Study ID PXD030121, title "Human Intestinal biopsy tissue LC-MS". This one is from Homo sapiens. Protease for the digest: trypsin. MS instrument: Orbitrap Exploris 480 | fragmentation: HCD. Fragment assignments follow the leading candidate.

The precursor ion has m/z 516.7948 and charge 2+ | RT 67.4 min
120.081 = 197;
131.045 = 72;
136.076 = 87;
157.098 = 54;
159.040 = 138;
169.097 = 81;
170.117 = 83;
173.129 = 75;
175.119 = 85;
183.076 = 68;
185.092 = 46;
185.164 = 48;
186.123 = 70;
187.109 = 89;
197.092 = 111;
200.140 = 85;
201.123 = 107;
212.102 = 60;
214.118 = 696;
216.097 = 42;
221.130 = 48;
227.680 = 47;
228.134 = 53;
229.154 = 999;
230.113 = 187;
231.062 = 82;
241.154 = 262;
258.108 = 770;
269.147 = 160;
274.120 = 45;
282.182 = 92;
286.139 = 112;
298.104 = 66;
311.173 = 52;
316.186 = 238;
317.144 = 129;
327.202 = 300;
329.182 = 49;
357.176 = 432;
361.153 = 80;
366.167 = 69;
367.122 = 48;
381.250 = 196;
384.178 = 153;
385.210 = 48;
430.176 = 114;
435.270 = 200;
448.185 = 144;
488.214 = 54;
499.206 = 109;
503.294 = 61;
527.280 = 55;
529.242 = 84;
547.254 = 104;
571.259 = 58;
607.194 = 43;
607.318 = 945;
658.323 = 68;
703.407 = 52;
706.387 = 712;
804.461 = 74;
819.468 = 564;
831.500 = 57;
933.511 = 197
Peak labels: [(607.318, "y5"), (706.387, "y6"), (214.118, "b2"), (819.468, "y7"), (327.202, "b3"), (435.270, "y3"), (933.511, "y8"), (120.081, "F immonium"), (286.139, "int GDI"), (197.092, "b2-NH3"), (175.119, "y1"), (186.123, "a2"), (385.210, "int LVGD")]
What it could be:
  VNLVGDIFR	0.99
PTMs: none | Molecular formula: C47H77N13O13 | Matched intensity: 40% | Bond coverage: 6 of 8 | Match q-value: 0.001 | From protein: Junctional adhesion molecule-like (JAML, Q86YT9) | Residues: 206-214 | Order taken from the database: G5-D6, I7-F8